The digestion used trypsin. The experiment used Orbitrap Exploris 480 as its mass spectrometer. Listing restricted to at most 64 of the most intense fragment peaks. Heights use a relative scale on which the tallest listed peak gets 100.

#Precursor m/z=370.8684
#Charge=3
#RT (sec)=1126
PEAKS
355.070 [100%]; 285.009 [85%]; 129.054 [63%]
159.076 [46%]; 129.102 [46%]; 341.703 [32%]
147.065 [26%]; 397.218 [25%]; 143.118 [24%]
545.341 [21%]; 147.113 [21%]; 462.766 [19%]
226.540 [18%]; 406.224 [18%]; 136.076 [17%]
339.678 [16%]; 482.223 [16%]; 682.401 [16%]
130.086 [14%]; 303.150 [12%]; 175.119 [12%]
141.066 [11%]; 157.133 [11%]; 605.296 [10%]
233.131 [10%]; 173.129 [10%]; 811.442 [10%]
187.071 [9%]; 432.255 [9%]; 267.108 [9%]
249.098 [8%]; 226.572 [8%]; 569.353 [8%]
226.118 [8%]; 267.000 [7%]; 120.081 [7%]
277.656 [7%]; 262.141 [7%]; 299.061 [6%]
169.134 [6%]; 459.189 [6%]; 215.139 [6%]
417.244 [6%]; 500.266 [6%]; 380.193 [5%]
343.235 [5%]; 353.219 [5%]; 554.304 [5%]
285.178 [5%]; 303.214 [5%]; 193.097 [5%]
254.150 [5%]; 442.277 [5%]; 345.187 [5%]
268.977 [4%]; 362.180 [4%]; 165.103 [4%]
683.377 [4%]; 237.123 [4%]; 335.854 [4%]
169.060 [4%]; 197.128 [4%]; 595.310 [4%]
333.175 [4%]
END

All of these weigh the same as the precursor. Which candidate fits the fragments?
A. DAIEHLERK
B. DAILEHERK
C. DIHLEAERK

A - DAIEHLERK.

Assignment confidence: 99%
What each peak is: [(159.076, "a2"), (129.102, "y1-H2O"), (341.703, "y5 2+"), (397.218, "y6-H2O 2+"), (545.341, "y4"), (147.113, "y1"), (462.766, "y7 2+"), (406.224, "y6 2+"), (682.401, "y5"), (130.086, "y1-NH3"), (811.442, "y6"), (187.071, "b2"), (432.255, "y3"), (380.193, "int(IEH)"), (303.214, "y2"), (362.180, "int(IEH-H2O)"), (169.060, "b2-H2O")]